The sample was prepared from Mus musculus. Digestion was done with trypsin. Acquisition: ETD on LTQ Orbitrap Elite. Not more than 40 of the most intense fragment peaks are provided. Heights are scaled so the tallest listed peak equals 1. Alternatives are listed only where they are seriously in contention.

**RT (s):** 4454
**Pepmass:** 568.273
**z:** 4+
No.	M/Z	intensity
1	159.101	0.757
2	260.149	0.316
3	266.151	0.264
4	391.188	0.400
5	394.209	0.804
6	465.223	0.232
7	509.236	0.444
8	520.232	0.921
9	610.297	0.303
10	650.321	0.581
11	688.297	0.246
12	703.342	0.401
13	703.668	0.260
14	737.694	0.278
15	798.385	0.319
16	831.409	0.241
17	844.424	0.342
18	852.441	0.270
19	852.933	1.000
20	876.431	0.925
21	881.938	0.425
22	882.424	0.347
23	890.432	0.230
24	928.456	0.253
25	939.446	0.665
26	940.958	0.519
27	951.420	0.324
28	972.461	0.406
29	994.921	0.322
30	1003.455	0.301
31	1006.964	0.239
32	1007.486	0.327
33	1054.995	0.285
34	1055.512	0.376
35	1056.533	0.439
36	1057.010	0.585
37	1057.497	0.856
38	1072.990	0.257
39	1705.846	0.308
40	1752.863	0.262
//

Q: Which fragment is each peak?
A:
159.10 → z1 +R
260.15 → z2 +T
391.19 → z3 +M
520.23 → z4 +E
650.32 → z10++
831.41 → z13++ +QPH
881.94 → z14++ +T
939.45 → z15++ +D
266.15 → c2 +FT
394.21 → c3 +Q
509.24 → c4 +D
610.30 → c5 +T
972.46 → c8 +QPH
798.39 → c13++
876.43 → c14++ +R
940.96 → c15++ +E
1057.01 → c17++ +MT

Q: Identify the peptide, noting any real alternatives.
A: FTQDTQPHYIYSPREMTR (95%)

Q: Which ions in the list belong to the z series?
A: z1, z2, z3, z4, z10, z13, z14 and z15.